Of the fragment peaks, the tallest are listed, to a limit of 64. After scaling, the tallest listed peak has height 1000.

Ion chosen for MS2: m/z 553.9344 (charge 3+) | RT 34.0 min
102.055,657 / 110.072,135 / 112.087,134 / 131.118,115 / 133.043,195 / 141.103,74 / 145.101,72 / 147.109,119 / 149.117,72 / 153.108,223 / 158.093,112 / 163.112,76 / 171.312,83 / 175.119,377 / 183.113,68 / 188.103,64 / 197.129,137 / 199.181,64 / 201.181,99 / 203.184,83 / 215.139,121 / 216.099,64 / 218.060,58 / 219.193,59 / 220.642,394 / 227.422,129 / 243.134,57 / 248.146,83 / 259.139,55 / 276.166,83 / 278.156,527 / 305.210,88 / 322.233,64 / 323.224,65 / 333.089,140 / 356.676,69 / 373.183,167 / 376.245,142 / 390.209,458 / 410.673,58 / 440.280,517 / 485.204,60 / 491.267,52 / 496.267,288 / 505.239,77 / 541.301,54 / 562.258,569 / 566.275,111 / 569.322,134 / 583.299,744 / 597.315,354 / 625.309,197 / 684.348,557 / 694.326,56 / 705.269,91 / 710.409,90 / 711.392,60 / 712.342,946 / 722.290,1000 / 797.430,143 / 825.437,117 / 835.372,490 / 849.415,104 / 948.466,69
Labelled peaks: 722.29 = y6; 712.34 = b3; 583.30 = b2; 102.06 = immonium E; 562.26 = y5; 684.35 = a3; 835.37 = y7; 390.21 = y3; 175.12 = y1; 133.04 = immonium C(cam); 373.18 = y3-NH3; 797.43 = a4; 112.09 = immonium R-NH3; 215.14 = internal-EL-CO; 825.44 = b4; 158.09 = y1-NH3; 705.27 = y6-NH3; 305.21 = cleaved tag; 276.17 = y2; 505.24 = y4; 948.47 = y8; 188.10 = internal-NT-CO; 216.10 = internal-NT; 218.06 = internal-C(+57.02)G; 243.13 = internal-EL; 694.33 = b3-H2O; 259.14 = y2-NH3
Rank 1: (+304.21)-DYELLC(+57.02)GDNTR
Match confidence: secure
PTMs: an iTRAQ 8-plex tag on the N-terminus and carbamidomethylation on C6; Molecular formula: C62[13C]7H110N19[15N]O25S; Calculated monoisotopic mass: 1658.7877 Da; Error: -3.8 ppm; Share of listed intensity explained: 59%; Cleavages seen: 9 of 10; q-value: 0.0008; Observed mass: 1658.781 Da

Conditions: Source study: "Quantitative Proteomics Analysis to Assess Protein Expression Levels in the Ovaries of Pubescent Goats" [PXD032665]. Source species: Capra hircus. The sample: strain: Anhui white goat; material: ovary; itraq mix: prepubertal and pubertal ovaries. Proteins were digested with trypsin. Instrument used: Q Exactive HF.